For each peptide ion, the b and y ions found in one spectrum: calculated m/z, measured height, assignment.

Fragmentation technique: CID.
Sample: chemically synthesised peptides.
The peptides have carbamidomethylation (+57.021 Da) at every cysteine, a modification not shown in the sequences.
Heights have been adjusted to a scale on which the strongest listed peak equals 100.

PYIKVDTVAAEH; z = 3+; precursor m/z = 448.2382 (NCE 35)
143.063;2.00 <y2++>
156.077;14.00 <y1>
214.100;4.00 <y4++>
261.123;16.00 <b2>
263.635;7.00 <y5++>
285.119;4.00 <y2>
301.189;4.00 <b5++>
314.158;3.00 <y6++>
356.156;18.99 <y3>
358.703;23.00 <b6++>
371.672;5.00 <y7++>
374.207;11.00 <b3>
409.226;16.00 <b7++>
421.206;9.00 <y8++>
427.194;100.00 <y4>
458.761;4.00 <b8++>
485.254;23.00 <y9++>
494.279;9.00 <b9++>
502.302;9.00 <b4>
526.262;14.00 <y5>
529.798;6.00 <b10++>
541.796;66.99 <y10++>
594.319;13.00 <b11++>
601.371;9.00 <b5>
623.327;28.00 <y11++>
627.310;22.00 <y6>
716.398;6.00 <b6>
742.337;7.00 <y7>
817.445;6.00 <b7>
841.405;9.00 <y8>
916.514;2.00 <b8>
969.500;1.00 <y9>
987.551;1.00 <b9>

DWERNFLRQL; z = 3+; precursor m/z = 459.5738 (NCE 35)
265.176;3.00 <y4++>
294.132;2.00 <b4++>
302.114;20.00 <b2>
338.711;4.00 <y5++>
351.154;7.00 <b5++>
395.732;5.00 <y6++>
416.262;50.00 <y3>
424.688;25.00 <b6++>
431.156;15.00 <b3>
473.783;12.00 <y7++>
481.230;9.00 <b7++>
529.346;54.98 <y4>
538.304;100.00 <y8++>
559.281;6.00 <b8++>
587.257;3.00 <b4>
623.310;26.00 <b9++>
631.344;6.00 <y9++>
676.414;3.00 <y5>
701.300;6.00 <b5>
848.369;4.00 <b6>

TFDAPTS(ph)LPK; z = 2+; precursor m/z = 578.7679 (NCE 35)
244.166;11.00 <y2>
249.123;32.01 <b2>
357.250;3.00 <y3>
361.678;4.00 <y6++>
364.150;33.01 <b3>
397.196;1.00 <y7++>
435.187;29.00 <b4>
454.710;5.00 <y8++>
524.248;4.00 <y4>
528.244;10.00 <y9++>
532.240;3.00 <b5>
625.296;5.00 <y5>
633.288;2.00 <b6>
722.348;62.01 <y6>
793.386;34.01 <y7>
800.286;1.00 <b7>
908.412;100.00 <y8>
913.370;5.00 <b8>
1010.423;4.00 <b9>

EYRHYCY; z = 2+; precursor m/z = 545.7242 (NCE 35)
182.081;3.00 <y1>
342.112;43.99 <y2>
375.172;3.00 <b5++>
399.671;2.00 <y5++>
449.214;8.00 <b3>
455.187;100.00 <b6++>
481.203;35.01 <y6++>
505.175;20.00 <y3>
586.273;32.01 <b4>
642.234;4.00 <y4>
749.337;37.01 <b5>
798.335;9.00 <y5>
909.367;3.00 <b6>

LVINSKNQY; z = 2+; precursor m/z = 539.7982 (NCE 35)
182.081;11.00 <y1>
213.160;52.00 <b2>
310.140;3.00 <y2>
326.244;14.00 <b3>
328.211;1.00 <b6++>
377.180;4.00 <y6++>
385.232;2.00 <b7++>
424.183;13.00 <y3>
433.722;60.99 <y7++>
440.287;18.99 <b4>
449.261;64.01 <b8++>
483.256;5.00 <y8++>
527.319;7.00 <b5>
552.278;11.00 <y4>
639.310;23.00 <y5>
655.414;5.00 <b6>
753.353;54.00 <y6>
769.457;8.00 <b7>
866.437;100.00 <y7>
897.515;21.00 <b8>
965.505;2.00 <y8>

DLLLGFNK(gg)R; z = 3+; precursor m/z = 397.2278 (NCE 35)
175.119;1.00 <y1>
229.118;20.00 <b2>
266.154;1.00 <y3++>
339.688;4.00 <y4++>
342.202;11.00 <b3>
368.198;29.00 <y5++>
424.741;37.99 <y6++>
455.286;4.00 <b4>
481.283;100.00 <y7++>
508.282;1.00 <b8++>
512.308;3.00 <b5>
531.300;2.00 <y3>
537.825;2.00 <y8++>
735.390;3.00 <y5>

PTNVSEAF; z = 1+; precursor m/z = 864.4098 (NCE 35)
313.151;11.00 <b3>
412.219;29.00 <b4>
453.198;1.00 <y4>
499.251;9.00 <b5>
552.266;2.00 <y5>
628.294;40.99 <b6>
666.309;3.00 <y6>
699.331;100.00 <b7>

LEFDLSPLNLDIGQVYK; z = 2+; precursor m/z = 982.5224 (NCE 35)
310.176;3.00 <y2>
390.202;2.00 <b3>
409.245;4.00 <y3>
505.229;6.00 <b4>
537.303;2.00 <y4>
594.325;13.00 <y5>
618.313;8.00 <b5>
630.353;2.00 <y11++>
673.869;2.00 <y12++>
705.345;17.00 <b6>
707.409;11.00 <y6>
802.398;1.00 <b7>
822.436;16.00 <y7>
861.459;13.00 <y15++>
915.482;5.00 <b8>
925.980;1.00 <y16++>
935.520;11.00 <y8>
1029.525;3.00 <b9>
1049.563;10.00 <y9>
1142.609;6.00 <b10>
1162.647;2.00 <y10>
1257.636;6.00 <b11>
1259.699;100.00 <y11>
1346.731;42.99 <y12>
1370.720;7.00 <b12>
1427.742;1.00 <b13>
1459.816;6.00 <y13>
1555.800;3.00 <b14>
1574.842;3.00 <y14>
1654.869;4.00 <b15>
1721.911;2.00 <y15>
1817.932;3.00 <b16>

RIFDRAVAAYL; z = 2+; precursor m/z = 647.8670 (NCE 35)
417.261;3.00 <b3>
513.274;13.00 <y9++>
532.288;91.99 <b4>
763.446;100.00 <y7>
878.473;5.00 <y8>
1025.542;10.00 <y9>
1138.625;9.00 <y10>

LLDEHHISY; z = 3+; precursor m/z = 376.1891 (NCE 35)
182.081;26.00 <y1>
227.175;7.00 <b2>
269.113;10.00 <y2>
342.202;5.00 <b3>
393.182;8.00 <y6++>
429.727;13.00 <b7++>
450.696;52.98 <y7++>
473.243;100.00 <b8++>
507.238;68.02 <y8++>
519.256;1.00 <y4>
745.363;4.00 <b6>

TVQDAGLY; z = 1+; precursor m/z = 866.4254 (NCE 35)
329.182;3.00 <b3>
444.209;4.00 <b4>
515.246;8.00 <b5>
538.251;3.00 <y5>
572.267;11.00 <b6>
666.309;17.00 <y6>
685.352;100.00 <b7>

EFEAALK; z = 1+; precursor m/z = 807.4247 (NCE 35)
260.197;17.04 <y2>
277.118;15.91 <b2>
331.234;28.42 <y3>
402.271;71.58 <y4>
406.161;14.77 <b3>
477.198;22.73 <b4>
531.314;28.42 <y5>
548.235;100.00 <b5>
661.319;68.16 <b6>
678.382;42.04 <y6>